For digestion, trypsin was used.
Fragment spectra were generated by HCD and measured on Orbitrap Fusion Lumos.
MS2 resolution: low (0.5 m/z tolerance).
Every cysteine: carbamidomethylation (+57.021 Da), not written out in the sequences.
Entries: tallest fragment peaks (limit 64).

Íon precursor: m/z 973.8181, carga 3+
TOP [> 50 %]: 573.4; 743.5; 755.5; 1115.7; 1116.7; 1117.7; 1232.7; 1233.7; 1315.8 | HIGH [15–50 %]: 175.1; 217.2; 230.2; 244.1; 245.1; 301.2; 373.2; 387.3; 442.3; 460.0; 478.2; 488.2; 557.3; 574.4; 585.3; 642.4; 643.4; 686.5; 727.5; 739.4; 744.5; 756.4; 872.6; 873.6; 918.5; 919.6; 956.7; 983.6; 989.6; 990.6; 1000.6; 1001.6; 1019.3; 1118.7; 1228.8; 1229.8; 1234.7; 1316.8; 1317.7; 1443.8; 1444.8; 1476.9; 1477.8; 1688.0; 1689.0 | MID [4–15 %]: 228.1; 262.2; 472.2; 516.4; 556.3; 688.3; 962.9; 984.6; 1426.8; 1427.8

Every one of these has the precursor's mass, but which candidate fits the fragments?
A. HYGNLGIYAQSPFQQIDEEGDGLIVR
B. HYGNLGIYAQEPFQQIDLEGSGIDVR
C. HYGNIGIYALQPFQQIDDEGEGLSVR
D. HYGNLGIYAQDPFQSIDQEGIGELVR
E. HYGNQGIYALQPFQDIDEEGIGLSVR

Option D. Tally of matched b and y ions: 13 for A, 12 for B, 11 for C, 24 for D and 4 for E.

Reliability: secure
Ion assignments: [(175.1, "y1"), (301.2, "b2"), (387.3, "y3"), (460.0, "b8^2+"), (472.2, "b4"), (516.4, "y4"), (556.3, "y5-NH3"), (557.3, "a5"), (573.4, "y5"), (574.4, "y5 isotope"), (585.3, "b5"), (642.4, "b6"), (643.4, "b6 isotope"), (686.5, "y6"), (727.5, "a7"), (743.5, "y7"), (744.5, "y7 isotope"), (755.5, "b7"), (756.4, "b7 isotope"), (872.6, "y8"), (873.6, "y8 isotope"), (918.5, "b8"), (919.6, "b8 isotope"), (983.6, "y9-NH3"), (984.6, "y9-NH3 isotope"), (989.6, "b9"), (990.6, "b9 isotope"), (1000.6, "y9"), (1115.7, "y10"), (1116.7, "y10 isotope"), (1117.7, "b10 or b20^2+"), (1228.8, "y11"), (1229.8, "y11 isotope"), (1232.7, "b11"), (1233.7, "b11 isotope"), (1315.8, "y12"), (1316.8, "y12 isotope"), (1426.8, "y13-NH3"), (1427.8, "y13-NH3 isotope"), (1443.8, "y13"), (1444.8, "y13 isotope"), (1476.9, "b13"), (1477.8, "b13 isotope"), (1688.0, "y15")]